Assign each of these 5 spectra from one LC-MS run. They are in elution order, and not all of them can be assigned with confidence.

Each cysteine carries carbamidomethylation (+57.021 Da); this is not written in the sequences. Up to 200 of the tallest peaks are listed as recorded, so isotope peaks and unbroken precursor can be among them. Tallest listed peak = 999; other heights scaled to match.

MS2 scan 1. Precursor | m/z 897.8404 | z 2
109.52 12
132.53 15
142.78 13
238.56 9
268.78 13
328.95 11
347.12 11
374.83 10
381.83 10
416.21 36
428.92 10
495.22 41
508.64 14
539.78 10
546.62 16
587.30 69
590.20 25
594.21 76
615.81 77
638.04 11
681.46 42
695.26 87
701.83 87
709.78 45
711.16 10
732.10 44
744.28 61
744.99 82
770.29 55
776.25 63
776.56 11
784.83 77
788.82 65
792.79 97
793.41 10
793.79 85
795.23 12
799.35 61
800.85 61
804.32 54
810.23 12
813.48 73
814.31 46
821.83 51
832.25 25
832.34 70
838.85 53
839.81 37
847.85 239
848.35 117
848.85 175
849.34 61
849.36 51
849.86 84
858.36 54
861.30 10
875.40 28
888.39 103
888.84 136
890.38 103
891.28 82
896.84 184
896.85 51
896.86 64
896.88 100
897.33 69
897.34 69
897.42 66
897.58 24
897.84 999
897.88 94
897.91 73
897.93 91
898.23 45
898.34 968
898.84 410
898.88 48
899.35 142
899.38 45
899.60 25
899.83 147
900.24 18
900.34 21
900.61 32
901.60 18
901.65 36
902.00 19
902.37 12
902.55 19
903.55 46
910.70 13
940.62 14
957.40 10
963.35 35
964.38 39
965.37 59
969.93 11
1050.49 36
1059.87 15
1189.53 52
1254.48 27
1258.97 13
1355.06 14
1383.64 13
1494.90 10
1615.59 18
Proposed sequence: LPSS[+79.9663]ETHPEESMY[+79.9663]K
Match confidence: 30%
Next best: LPS[+79.9663]SETHPEESMY[+79.9663]K, probability 30%; LPSSET[+79.9663]HPEESMY[+79.9663]K, probability 25%; something else, probability 15%
Protein match: TBC1 domain family member 16 (TBC1D16, Q8TBP0); Position in protein: 381-394; Protein's organism: Homo sapiens
Peaks accounted for (first sequence): b8-H3PO4++ (416.21), y4-H2O+ (590.20), b5+ (594.21), b6+ (695.26), y12++ (792.79), b7-H2O+ (814.31), b7+ (832.34), p-H2O++ (888.84), p++ (897.84), y7+ (963.35)

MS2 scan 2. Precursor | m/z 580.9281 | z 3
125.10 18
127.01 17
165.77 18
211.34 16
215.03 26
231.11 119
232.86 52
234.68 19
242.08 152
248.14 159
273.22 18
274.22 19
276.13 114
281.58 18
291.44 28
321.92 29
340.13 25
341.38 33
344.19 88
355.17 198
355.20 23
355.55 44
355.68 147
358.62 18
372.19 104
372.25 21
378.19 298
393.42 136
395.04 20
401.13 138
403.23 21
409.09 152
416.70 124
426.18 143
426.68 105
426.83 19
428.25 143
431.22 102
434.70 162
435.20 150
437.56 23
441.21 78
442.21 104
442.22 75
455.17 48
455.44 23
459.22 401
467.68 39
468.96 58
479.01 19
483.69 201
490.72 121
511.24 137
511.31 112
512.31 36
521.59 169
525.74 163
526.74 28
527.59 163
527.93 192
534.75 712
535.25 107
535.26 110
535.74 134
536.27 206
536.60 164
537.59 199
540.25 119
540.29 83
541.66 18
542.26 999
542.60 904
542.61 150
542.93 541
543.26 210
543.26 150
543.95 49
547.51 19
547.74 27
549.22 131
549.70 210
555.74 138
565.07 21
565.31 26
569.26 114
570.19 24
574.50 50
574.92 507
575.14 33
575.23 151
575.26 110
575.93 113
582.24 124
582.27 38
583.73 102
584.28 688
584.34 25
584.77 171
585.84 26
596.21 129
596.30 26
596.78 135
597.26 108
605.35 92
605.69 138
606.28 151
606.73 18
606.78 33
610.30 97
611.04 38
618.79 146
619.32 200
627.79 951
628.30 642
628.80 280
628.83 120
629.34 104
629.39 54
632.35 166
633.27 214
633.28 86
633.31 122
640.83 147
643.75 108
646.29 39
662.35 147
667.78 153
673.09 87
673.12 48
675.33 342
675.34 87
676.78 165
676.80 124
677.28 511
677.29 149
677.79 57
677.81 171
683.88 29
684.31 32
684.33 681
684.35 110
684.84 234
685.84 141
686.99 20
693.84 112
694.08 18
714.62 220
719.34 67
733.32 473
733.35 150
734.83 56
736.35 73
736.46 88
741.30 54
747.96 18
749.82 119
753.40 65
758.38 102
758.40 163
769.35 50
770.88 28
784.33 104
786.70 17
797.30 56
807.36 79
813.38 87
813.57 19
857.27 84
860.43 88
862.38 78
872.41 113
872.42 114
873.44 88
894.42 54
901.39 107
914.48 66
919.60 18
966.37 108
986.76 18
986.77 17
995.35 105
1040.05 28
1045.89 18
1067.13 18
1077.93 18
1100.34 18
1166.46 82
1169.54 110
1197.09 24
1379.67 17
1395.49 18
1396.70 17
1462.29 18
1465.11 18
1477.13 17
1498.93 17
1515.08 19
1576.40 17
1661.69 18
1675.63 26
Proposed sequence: QFLSVAEDTS[+79.9663]DHRR
Match confidence: 65%
Next best: QFLSVAEDT[+79.9663]SDHRR, probability 25%
Protein match: HEAT repeat-containing protein 6 (HEATR6, Q6AI08); Position in protein: 490-503; Protein's organism: Homo sapiens
Peaks accounted for (first sequence): a2+ (248.14), b2+ (276.13), b3-NH3+ (372.19), y6++ (426.18), y6++ isotope (426.68), y7-H3PO4++ (434.70), y7-H3PO4++ isotope (435.20), b4-NH3+ (459.22), y7++ (483.69), y9-H3PO4++ (534.75), y9-H3PO4++ isotope (535.25), p-H2O+++ (574.92), y9-NH3++ (575.23), p-H2O+++ isotope (575.26), y9++ (583.73), y10-H3PO4++ (584.28), y10-H3PO4++ isotope (584.77), y11-H3PO4++ (627.79), y11-H3PO4++ isotope (628.30), y11-H3PO4++ 2nd isotope (628.80), y10++ (633.27), y11-H2O++ (667.78), y11++ (676.78), y12-H3PO4++ (684.33), y12-H3PO4++ isotope (684.84), y12++ (733.32), b7-NH3+ (758.38), b8-H2O+ (872.41), y7+ (966.37), y9+ (1166.46)

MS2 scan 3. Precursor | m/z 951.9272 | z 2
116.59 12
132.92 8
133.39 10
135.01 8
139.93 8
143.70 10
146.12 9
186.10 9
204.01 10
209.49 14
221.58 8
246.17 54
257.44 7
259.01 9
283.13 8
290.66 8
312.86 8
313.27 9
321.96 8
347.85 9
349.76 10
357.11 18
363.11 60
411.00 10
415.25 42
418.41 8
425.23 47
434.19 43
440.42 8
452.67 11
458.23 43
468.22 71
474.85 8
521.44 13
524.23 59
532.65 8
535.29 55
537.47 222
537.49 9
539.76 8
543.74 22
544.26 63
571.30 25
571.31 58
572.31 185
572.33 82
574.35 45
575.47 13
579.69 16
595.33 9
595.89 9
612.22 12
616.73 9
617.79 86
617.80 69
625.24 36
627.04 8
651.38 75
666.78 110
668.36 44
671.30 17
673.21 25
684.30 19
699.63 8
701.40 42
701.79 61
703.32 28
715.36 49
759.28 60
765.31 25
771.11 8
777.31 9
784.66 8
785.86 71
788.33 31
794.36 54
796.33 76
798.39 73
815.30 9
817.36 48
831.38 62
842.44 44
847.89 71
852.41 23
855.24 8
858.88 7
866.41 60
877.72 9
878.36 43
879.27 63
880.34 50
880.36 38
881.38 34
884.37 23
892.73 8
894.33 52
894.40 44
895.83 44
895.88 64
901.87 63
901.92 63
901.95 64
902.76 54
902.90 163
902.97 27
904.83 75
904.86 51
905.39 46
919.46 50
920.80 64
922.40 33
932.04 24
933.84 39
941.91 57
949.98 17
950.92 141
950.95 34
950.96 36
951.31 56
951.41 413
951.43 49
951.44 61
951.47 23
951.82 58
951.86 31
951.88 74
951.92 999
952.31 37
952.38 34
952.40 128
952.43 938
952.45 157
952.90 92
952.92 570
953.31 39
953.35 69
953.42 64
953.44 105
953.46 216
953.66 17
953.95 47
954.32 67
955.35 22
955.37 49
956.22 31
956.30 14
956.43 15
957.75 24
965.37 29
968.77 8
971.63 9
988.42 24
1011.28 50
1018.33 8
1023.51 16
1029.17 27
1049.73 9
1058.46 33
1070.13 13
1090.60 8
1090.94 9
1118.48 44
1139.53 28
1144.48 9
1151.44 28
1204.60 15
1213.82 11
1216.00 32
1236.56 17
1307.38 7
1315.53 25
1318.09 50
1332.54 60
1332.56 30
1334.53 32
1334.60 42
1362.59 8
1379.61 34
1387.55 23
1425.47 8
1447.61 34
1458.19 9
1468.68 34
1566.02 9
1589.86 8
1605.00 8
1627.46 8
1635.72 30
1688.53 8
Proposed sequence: ISLEQPPNGSDT[+79.9663]PNPEK
Match confidence: 90%
Elemental formula: C77H124N21O33P; Mass error: -0.5 ppm; Protein match: Probable ATP-dependent RNA helicase DDX20 (DDX20, Q9UHI6); Position in protein: 694-710; Protein's organism: Homo sapiens
Peaks accounted for: b4-H2O+ (425.23), b5+ (571.31), y12-H3PO4++ (617.79), y12++ (666.78), b6+ (668.36), y6+ (765.31), y7+ (880.34), b9-NH3+ (919.46), p++ (951.92), b10+ (1023.51), y12-NH3+ (1315.53), y12+ (1332.54)

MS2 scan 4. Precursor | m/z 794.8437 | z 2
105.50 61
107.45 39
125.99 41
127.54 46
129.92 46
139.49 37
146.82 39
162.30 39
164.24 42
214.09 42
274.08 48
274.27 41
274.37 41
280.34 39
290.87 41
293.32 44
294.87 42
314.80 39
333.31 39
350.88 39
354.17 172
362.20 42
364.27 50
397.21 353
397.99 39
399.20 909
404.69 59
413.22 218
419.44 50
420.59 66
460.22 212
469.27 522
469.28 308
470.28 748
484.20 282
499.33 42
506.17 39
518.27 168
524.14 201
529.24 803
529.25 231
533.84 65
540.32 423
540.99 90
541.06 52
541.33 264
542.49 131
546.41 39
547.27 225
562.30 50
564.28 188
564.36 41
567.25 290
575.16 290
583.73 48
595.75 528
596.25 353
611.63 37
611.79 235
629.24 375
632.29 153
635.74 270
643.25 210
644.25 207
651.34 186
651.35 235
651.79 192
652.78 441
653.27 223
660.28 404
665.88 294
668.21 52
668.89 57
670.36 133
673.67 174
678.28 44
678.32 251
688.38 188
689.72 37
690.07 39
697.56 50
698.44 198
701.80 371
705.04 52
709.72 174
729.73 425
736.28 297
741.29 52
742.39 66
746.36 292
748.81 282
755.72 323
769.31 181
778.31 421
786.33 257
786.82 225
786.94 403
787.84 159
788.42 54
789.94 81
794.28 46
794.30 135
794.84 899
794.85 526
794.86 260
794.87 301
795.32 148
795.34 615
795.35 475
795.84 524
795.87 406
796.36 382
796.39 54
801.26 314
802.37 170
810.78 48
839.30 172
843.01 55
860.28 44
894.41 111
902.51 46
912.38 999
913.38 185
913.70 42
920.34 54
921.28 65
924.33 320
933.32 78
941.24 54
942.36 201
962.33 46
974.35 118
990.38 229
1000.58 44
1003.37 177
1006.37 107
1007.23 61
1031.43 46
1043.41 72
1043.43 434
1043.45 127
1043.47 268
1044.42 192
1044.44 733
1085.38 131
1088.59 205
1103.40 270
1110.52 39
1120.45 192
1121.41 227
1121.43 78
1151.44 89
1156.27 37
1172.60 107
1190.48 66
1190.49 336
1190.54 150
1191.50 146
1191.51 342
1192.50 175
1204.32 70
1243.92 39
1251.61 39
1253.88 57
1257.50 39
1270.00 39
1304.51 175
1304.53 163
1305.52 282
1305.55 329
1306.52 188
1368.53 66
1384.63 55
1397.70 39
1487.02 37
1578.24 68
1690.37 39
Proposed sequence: NGLNFMY[+79.9663]EAPPGAK
Match confidence: 90%
Elemental formula: C68H102N17O23PS; Mass error: -4.0 ppm; Protein match: Corepressor interacting with RBPJ 1 (CIR1, Q86X95); Position in protein: 66-79; Protein's organism: Homo sapiens
Peaks accounted for: b4+ (399.20), y5+ (469.27), b5-NH3+ (529.24), y6+ (540.32), y10++ (595.75), y10++ isotope (596.25), y7-H2O+ (651.35), y11++ (652.78), y11++ isotope (653.27), b6-NH3+ (660.28), p-NH3++ (786.33), p++ (794.84), y8+ (912.38), y8+ isotope (913.38), b7+ (920.34), y9+ (1043.43), y9+ isotope (1044.42), b9-NH3+ (1103.40), y10+ (1190.49), y10+ isotope (1191.50), y10+ 2nd isotope (1192.50), y11+ (1304.53)

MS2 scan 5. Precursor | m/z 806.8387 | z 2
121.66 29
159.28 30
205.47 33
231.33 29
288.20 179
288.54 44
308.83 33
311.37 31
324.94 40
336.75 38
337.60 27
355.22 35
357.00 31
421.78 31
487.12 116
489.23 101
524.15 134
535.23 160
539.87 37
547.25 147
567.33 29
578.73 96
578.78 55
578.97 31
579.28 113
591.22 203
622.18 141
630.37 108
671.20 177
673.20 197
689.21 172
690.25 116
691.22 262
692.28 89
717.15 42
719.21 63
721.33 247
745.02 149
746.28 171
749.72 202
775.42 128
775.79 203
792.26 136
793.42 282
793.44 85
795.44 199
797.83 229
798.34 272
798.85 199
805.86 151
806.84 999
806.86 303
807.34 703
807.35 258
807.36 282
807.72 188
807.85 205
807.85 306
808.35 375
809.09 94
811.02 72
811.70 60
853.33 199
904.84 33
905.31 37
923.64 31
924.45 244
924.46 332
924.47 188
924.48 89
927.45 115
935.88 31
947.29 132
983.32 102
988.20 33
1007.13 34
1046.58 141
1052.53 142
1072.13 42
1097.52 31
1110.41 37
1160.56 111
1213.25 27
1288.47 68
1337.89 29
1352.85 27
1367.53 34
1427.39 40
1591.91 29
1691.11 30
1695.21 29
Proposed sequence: TT[+79.9663]YDQMYNDLLR
Match confidence: 45%
Next best: T[+79.9663]TYDQMYNDLLR, probability 20%; TTY[+79.9663]DQMYNDLLR, probability 20%
Protein match: RNA polymerase II subunit A C-terminal domain phosphatase SSU72 (SSU72, Q9NP77); Position in protein: 59-70; Protein's organism: Homo sapiens
Peaks accounted for (first sequence): y2+ (288.20), y5+ (630.37), b5-H2O+ (671.20), b5+ (689.21), y6-H2O+ (775.42), y6+ (793.42), p-H2O++ (797.83), p-NH3++ (798.34), p++ (806.84), p++ isotope (807.34), y7+ (924.46), b7+ (983.32), y8+ (1052.53)

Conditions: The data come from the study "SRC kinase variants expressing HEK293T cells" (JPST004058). Taxonomy: Homo sapiens. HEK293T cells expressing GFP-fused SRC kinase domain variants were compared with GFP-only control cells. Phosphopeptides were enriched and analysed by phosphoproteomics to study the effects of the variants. Experimental condition: strain: HEK293T; material: cell lysate; extract: TiO2 phosphopeptide enrichment. enzyme=trypsin.